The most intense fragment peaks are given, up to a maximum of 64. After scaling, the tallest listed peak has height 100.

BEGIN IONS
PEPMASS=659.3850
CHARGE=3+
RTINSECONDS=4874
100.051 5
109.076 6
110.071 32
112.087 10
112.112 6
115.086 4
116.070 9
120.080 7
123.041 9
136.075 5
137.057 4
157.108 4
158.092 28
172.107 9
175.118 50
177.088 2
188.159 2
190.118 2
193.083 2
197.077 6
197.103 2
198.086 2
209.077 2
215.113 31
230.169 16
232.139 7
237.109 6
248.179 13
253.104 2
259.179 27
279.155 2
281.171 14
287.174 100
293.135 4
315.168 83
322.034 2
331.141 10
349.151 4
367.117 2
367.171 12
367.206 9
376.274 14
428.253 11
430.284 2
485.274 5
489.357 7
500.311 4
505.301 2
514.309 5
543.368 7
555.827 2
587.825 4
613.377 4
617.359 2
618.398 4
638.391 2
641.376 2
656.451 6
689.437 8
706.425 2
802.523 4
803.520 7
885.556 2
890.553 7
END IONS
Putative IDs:
1. (+229.16)-LSLIFSHM(+15.99)LAEIK(+229.16): 45%
2. (+229.16)-LSLIFSHM(+15.99)LAELK(+229.16): 45%
The I/L forms fit the peaks equally well.
Observed mass: 1975.133 Da
Ions assigned, taking the likeliest candidate:
110.071 imm. H
120.080 imm. F
230.169 intact tag
376.274 y1
430.284 b2
489.357 y2
505.301 b7-H2O²⁺
514.309 b7²⁺
543.368 b3
587.825 b8²⁺
618.398 y3
656.451 b4
689.437 y4
802.523 y5
803.520 b5
885.556 y6-CH4SO
890.553 b6

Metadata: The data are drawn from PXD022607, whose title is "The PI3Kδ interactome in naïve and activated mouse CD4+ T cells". The sample derives from Mus musculus. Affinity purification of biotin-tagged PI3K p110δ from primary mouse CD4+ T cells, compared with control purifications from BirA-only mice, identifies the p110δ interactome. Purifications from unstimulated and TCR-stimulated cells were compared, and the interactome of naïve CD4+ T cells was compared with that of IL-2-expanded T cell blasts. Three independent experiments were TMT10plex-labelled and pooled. Sample details: material: CD4+ T cell blasts; extract: streptavidin affinity purification; mixed: p110δ-AviTag vs control pull-down, unstimulated vs TCR-stimulated. The enzyme used for digestion was trypsin. Acquisition details: instrument Q Exactive Plus, fragmentation HCD.